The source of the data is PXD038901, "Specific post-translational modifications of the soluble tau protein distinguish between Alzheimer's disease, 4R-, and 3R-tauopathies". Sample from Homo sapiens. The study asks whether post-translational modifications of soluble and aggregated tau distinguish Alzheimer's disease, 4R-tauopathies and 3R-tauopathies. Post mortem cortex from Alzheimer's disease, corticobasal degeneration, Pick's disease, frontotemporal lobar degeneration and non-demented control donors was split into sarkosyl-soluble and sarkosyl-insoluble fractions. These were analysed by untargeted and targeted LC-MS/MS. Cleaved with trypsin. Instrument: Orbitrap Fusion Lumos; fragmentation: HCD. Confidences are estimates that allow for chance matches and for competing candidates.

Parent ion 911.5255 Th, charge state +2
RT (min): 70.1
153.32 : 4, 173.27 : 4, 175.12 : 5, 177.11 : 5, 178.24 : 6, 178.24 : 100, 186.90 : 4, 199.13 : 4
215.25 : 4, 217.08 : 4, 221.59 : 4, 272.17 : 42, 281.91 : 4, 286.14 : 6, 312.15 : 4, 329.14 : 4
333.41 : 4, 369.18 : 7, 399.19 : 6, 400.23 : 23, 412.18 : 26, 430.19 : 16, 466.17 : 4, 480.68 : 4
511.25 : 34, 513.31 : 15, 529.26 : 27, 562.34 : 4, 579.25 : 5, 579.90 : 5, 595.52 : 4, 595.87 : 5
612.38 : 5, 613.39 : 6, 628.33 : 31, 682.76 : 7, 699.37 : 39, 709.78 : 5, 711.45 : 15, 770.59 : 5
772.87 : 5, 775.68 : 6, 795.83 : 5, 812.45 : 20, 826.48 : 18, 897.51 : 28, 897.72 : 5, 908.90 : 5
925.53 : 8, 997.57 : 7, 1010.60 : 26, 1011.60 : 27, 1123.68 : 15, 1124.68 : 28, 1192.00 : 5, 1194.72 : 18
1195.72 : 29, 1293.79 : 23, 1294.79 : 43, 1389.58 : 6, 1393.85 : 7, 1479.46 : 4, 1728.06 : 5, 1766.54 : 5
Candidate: [+43.0058]-GLDTVVALLADVVLQPR 90%
Mods: carbamylation on the N-terminus; Elemental formula: C81H140N22O25; Error: +0.2 ppm; Matched intensity: 56%; Bond coverage: 14 of 16; Order not fixed by the main ion series: G1-D3
Peak annotations:
175.12 y(1)
217.08 internal-DT
272.17 y(2)
286.14 internal-ADV
329.14 b(3)
400.23 y(3)
412.18 b(4)-H2O
430.19 b(4)
511.25 b(5)-H2O
513.31 y(4)
529.26 b(5)
612.38 y(5)
628.33 b(6)
699.37 b(7)
711.45 y(6)
812.45 b(8)
826.48 y(7)
897.51 y(8)
925.53 b(9)
1010.60 y(9)
1011.60 y(9) isotope
1123.68 y(10)
1194.72 y(11)
1293.79 y(12)